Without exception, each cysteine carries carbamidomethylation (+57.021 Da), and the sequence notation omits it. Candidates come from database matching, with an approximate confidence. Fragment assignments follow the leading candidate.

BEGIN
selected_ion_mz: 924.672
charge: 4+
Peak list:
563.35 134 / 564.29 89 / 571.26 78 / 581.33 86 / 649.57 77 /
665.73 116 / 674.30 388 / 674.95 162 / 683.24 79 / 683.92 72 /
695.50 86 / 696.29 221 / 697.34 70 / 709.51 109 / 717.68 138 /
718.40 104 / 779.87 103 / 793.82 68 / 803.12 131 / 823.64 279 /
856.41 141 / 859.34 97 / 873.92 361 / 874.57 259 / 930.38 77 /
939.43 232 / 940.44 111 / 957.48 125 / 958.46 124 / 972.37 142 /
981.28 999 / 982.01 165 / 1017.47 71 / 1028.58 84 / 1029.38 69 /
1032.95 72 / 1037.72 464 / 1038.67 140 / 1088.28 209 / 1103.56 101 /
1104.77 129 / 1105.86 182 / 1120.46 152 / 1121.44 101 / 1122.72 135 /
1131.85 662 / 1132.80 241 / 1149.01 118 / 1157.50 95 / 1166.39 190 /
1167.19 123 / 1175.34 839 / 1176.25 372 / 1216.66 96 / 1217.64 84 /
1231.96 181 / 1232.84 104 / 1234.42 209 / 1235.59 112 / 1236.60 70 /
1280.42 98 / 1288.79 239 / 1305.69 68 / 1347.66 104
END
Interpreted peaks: 571.26 y4, 1166.39 y9, 779.87 y12++ +TQY, 873.92 y14++ +TS, 930.38 y15++ +L, 981.28 y16++ +T, 1037.72 y17++ +L, 1088.28 y18++ +T, 1131.85 y19++ +S, 1175.34 y20++ +S, 1231.96 y21++ +L, 1288.79 y22++ +N, 581.33 b6, 696.29 b7 +D, 856.41 b8 +C, 957.48 b9 +T, 1120.46 b10 +Y, 1234.42 b11 +N, 1347.66 b12 +L, 674.30 b12++, 683.24 y5-NH3, 563.35 b6-H2O, 939.43 b9-H2O, 697.34 b7 iso1, 940.44 b9-H2O iso1, 1121.44 b10 iso1, 1167.19 y9 iso1, 1235.59 b11 iso1
Peptide call: T[-18.0106]PQNSADCTYNLSSTLTLTSTQYNSHKEYTCK
Chance of being right: 0.45
Lower-ranked matches: TPQNS[-18.0106]ADCTYNLSSTLTLTSTQYNSHKEYTCK (0.25); TPQNSAD[-18.0106]CTYNLSSTLTLTSTQYNSHKEYTCK (0.10); TPQNSADCT[-18.0106]YNLSSTLTLTSTQYNSHKEYTCK (0.10); something unlisted (0.10)
The site of the modification is ambiguous.
Precursor neutral mass: 3694.659 Da

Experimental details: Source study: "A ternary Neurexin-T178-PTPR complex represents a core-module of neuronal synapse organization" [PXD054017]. The study covers Mus musculus and Rattus norvegicus. The sample: material: brain membrane fraction; treatment: affinity purification with anti-NRX1-3; method: Orbitrap Elite, CID top10. The enzyme used for digestion was trypsin. Fragment masses are of low resolution, good to about 0.5 m/z.